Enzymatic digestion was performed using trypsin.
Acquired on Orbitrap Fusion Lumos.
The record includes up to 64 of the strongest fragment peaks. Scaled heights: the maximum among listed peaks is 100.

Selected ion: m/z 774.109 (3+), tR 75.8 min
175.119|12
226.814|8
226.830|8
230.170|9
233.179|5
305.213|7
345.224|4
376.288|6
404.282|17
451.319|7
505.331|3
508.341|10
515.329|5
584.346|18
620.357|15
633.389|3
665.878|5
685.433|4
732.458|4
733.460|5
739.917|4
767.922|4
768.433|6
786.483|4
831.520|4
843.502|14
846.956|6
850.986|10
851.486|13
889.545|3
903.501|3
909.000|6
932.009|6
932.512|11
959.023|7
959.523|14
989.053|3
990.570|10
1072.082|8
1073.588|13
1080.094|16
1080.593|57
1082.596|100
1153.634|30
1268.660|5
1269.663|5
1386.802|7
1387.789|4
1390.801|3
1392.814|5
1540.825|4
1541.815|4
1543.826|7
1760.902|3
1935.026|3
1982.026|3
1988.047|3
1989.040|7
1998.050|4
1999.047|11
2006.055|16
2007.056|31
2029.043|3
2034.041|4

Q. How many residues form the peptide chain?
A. 16 amino acid residues.

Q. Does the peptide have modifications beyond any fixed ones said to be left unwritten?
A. The answer is yes: a TMTpro tag on the N-terminus and a TMTpro tag on K4.

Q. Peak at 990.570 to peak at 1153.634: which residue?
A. The match is tyrosine (Y): gap 163.064, residue mass 163.063.

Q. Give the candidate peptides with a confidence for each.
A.
#1 (tmtpro)-VTDK(tmtpro)DYFGTGLGIAVR (high)

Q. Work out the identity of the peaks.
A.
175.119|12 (y1)
226.814|8 (unknown)
226.830|8 (unknown)
230.170|9 (unknown)
233.179|5 (unknown)
305.213|7 (intact tag)
345.224|4 (y3)
376.288|6 (a1)
404.282|17 (b1)
451.319|7 (unknown)
505.331|3 (b2)
508.341|10 (unknown)
515.329|5 (y5)
584.346|18 (b5²⁺)
620.357|15 (b3)
633.389|3 (unknown)
665.878|5 (b6²⁺)
685.433|4 (y7)
732.458|4 (unknown)
733.460|5 (unknown)
739.917|4 (unknown)
767.922|4 (b8²⁺)
768.433|6 (prec-NH3³⁺)
786.483|4 (y8)
831.520|4 (unknown)
843.502|14 (y9)
846.956|6 (b10²⁺)
850.986|10 (y13²⁺)
851.486|13 (y13²⁺ 13C)
889.545|3 (unknown)
903.501|3 (b11²⁺)
909.000|6 (unknown)
932.009|6 (b12²⁺)
932.512|11 (b12²⁺ 13C)
959.023|7 (y15²⁺)
959.523|14 (y15²⁺ 13C)
989.053|3 (unknown)
990.570|10 (y10)
1072.082|8 (unknown)
1073.588|13 (unknown)
1080.094|16 (unknown)
1080.593|57 (unknown)
1082.596|100 (unknown)
1153.634|30 (y11)
1268.660|5 (y12)
1269.663|5 (y12 13C)
1386.802|7 (unknown)
1387.789|4 (unknown)
1390.801|3 (unknown)
1392.814|5 (unknown)
1540.825|4 (unknown)
1541.815|4 (unknown)
1543.826|7 (unknown)
1760.902|3 (unknown)
1935.026|3 (unknown)
1982.026|3 (unknown)
1988.047|3 (unknown)
1989.040|7 (unknown)
1998.050|4 (unknown)
1999.047|11 (unknown)
2006.055|16 (unknown)
2007.056|31 (unknown)
2029.043|3 (unknown)
2034.041|4 (unknown)